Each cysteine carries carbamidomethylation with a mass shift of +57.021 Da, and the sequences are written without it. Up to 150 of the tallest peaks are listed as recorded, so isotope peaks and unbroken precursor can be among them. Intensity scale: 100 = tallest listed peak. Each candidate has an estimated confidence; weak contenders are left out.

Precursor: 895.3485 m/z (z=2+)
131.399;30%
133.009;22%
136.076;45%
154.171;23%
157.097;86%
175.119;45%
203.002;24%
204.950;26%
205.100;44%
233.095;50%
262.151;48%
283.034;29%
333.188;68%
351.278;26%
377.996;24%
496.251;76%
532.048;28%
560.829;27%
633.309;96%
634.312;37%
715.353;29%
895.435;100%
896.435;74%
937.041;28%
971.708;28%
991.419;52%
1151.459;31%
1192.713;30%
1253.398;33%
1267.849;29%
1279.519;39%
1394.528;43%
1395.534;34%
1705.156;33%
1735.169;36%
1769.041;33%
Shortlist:
1) TMYDQCNEDHYASR (very high)
PTMs: only the fixed ones; Molecular formula: C72H104N22O28S2; Calculated mass: 1788.6832 Da; Precursor mass error: -0.4 ppm; Intensity explained: 47%; From protein: Transmembrane protein 176 (tmem176, A0A671UYY4); Neutral mass: 1788.682 Da; Order not shown by the fragments: T1-M2, N7-D9
Interpreted peaks:
633.309,y5
496.251,y4
333.188,y3
991.419,y8
233.095,b2
262.151,y2
136.076,Imm-Y
175.119,y1
205.100,a2
1394.528,y11
1279.519,y10
634.312,y5+i
1395.534,y11+i
1151.459,y9

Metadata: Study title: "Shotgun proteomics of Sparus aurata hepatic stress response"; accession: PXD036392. Sample: Sparus aurata. Experimental condition: material: liver; trial: net handling; time: 45 days. The protease here was trypsin. The data come from Q Exactive.